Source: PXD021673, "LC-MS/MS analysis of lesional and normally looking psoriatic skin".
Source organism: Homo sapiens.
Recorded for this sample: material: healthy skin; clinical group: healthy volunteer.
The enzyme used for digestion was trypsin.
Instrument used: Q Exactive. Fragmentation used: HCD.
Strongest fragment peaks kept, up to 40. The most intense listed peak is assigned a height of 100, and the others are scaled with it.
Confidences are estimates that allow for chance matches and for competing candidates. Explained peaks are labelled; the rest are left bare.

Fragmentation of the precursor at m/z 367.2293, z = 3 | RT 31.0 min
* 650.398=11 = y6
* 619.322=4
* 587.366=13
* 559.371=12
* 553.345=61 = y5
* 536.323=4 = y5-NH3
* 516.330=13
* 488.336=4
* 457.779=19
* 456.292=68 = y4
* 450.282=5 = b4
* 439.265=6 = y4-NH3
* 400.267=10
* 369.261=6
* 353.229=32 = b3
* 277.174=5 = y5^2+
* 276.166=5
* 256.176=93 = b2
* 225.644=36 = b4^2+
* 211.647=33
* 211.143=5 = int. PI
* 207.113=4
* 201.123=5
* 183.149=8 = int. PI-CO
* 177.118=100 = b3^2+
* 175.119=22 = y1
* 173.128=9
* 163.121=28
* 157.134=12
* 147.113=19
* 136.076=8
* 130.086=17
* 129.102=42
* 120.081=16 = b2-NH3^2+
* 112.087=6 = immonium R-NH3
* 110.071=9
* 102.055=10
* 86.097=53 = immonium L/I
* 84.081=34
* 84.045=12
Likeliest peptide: RVPPPPPIAR, 0.99
PTMs: none; Calculated mass: 1098.6662 Da; Error: -0.1 ppm; Backbone bonds with an ion: 6 of 9; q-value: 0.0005; Organism: Homo sapiens; Measured neutral mass: 1098.666 Da; Cleavage: one end was not made by the enzyme; Order taken from the database: R1-V2, P7-A9